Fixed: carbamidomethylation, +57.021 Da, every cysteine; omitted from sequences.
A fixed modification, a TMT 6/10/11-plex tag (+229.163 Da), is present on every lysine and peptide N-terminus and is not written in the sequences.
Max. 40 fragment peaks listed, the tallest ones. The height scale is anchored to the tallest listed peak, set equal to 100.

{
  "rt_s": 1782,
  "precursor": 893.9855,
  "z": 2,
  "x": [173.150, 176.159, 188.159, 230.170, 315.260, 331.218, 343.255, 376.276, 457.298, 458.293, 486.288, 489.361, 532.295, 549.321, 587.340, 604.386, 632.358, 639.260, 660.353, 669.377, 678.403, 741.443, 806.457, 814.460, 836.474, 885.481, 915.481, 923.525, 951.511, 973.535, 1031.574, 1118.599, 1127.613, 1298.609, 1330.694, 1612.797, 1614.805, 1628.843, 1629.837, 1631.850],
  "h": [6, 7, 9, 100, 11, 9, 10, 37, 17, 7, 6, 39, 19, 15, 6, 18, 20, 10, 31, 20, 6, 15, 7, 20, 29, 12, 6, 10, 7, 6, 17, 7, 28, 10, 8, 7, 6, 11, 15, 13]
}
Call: TSNQPGTMHDLK (confidence 0.90)
Elemental formula: C70[13C]8H129N19[15N]2O24S
Precursor error: +6.5 ppm
Share of listed intensity explained: 55%
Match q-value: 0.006
Taxon: Mus musculus
Neutral mass: 1785.956 Da
Annotation:
m/z 230.170: intact tag
m/z 489.361: y2
m/z 376.276: y1
m/z 660.353: b4
m/z 1127.613: y8
m/z 632.358: a4
m/z 532.295: b3
m/z 604.386: y3
m/z 741.443: y4
m/z 1298.609: b10
m/z 639.260: PGTMHD internal
m/z 331.218: b1
m/z 973.535: y6
m/z 915.481: b7

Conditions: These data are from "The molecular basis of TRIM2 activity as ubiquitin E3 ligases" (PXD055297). The study covers Homo sapiens and Mus musculus. Conditions of this sample: method: TMT isobaric labelling, high pH reversed-phase fractionation, nanoLC-MS/MS DDA; fraction: fraction 10. Protein digestion was performed with trypsin. Spectra were acquired by HCD fragmentation.